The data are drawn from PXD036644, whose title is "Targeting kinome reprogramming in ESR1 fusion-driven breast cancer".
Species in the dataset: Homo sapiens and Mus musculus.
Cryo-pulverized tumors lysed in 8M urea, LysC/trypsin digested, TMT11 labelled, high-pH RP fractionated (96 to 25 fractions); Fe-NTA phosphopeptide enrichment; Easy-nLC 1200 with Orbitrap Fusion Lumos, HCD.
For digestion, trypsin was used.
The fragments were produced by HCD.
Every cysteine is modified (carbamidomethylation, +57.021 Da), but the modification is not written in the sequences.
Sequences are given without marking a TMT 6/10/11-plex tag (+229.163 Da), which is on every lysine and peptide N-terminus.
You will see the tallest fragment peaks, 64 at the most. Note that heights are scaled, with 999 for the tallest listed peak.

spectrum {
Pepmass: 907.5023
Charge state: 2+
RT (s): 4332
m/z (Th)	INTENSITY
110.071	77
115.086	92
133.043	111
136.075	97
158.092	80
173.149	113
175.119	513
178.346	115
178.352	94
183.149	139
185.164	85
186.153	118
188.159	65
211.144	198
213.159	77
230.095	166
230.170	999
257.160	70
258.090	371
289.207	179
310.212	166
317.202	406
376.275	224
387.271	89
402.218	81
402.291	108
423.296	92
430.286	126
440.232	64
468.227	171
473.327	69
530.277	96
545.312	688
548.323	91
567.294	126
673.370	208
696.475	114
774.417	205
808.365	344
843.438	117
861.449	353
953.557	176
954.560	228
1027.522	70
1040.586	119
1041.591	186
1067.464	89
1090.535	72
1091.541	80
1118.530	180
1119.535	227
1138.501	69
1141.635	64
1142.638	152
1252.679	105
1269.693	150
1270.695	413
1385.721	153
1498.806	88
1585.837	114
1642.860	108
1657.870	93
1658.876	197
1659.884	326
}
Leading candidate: SLDQTSPCPLVLVR, 0.99
PTMs: only the fixed ones; Precursor error: -3.9 ppm; Share of listed intensity explained: 55%; Bond coverage: 9 of 13; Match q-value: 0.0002; Protein match: Dynamin-binding protein (DNMBP, Q6XZF7); Location: 684-697; Precursor neutral mass: 1812.990 Da; Residues whose order the peaks leave open: P7-C8, P9-V11, L12-V13
Assigned peaks:
  175.119 y1+
  387.271 y3+
  696.475 y6+
  953.557 y8+
  1040.586 y9+
  1141.635 y10+
  1269.693 y11+
  317.202 b1+
  430.286 b2+
  545.312 b3+
  673.370 b4+
  774.417 b5+
  861.449 b6+
  1118.530 b8+
  158.092 y1-NH3+
  257.160 y2-NH3+
  1252.679 y11-NH3+
  843.438 b6-H2O+
  289.207 a1+
  402.291 a2+
  1090.535 a8+
  310.212 internal PLV
  423.296 internal PLVL
  468.227 internal PCPL
  567.294 internal PCPLV
  133.043 imm. C(cam)
  230.170 tag ion
  1091.541 a8+ isotope
  1119.535 b8+ isotope